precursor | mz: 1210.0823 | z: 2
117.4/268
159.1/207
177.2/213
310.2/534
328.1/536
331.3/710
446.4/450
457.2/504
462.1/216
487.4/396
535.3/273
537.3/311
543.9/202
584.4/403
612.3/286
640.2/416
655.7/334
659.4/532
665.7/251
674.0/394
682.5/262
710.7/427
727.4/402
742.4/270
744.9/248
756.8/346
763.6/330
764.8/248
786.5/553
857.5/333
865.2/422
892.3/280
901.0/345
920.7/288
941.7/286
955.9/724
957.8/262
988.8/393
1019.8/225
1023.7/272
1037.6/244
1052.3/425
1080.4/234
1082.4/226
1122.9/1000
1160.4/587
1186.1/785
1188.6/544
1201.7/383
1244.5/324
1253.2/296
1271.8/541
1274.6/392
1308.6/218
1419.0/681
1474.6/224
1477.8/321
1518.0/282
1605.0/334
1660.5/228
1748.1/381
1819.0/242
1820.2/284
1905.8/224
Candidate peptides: {"(carb)-VNAEGSVDSVFSQVC(cam)THLDALK": "moderate"}
Ions assigned:
117.4/268 [?]
159.1/207 [?]
177.2/213 [?]
310.2/534 [b3-18]
328.1/536 [b3]
331.3/710 [y3]
446.4/450 [y4]
457.2/504 [b4]
462.1/216 [?]
487.4/396 [?]
535.3/273 [?]
537.3/311 [?]
543.9/202 [?]
584.4/403 [b6-17]
612.3/286 [?]
640.2/416 [?]
655.7/334 [?]
659.4/532 [?]
665.7/251 [?]
674.0/394 [?]
682.5/262 [b7-18]
710.7/427 [?]
727.4/402 [?]
742.4/270 [?]
744.9/248 [?]
756.8/346 [?]
763.6/330 [?]
764.8/248 [?]
786.5/553 [?]
857.5/333 [?]
865.2/422 [?]
892.3/280 [?]
901.0/345 [?]
920.7/288 [?]
941.7/286 [?]
955.9/724 [?]
957.8/262 [y8]
988.8/393 [?]
1019.8/225 [?]
1023.7/272 [?]
1037.6/244 [y19-18^2+]
1052.3/425 [?]
1080.4/234 [?]
1082.4/226 [y20^2+]
1122.9/1000 [?]
1160.4/587 [?]
1186.1/785 [?]
1188.6/544 [?]
1201.7/383 [?]
1244.5/324 [?]
1253.2/296 [?]
1271.8/541 [y11]
1274.6/392 [?]
1308.6/218 [?]
1419.0/681 [y12]
1474.6/224 [?]
1477.8/321 [?]
1518.0/282 [y13]
1605.0/334 [y14]
1660.5/228 [?]
1748.1/381 [?]
1819.0/242 [y16]
1820.2/284 [y16 M+1]
1905.8/224 [y17]

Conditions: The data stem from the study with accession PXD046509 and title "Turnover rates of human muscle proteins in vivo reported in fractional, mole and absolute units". In terms of species, the sample is from Homo sapiens. Recorded for this sample: material: vastus lateralis muscle; clinical group: healthy, physically active; treatment: daily deuterium oxide (D2O) intake; time: day 8 of D2O intake. Proteolysis: trypsin. Peptides were fragmented with HCD and the spectra were recorded on Q Exactive HF. Low-resolution MS/MS; allow 0.5 m/z on fragment masses.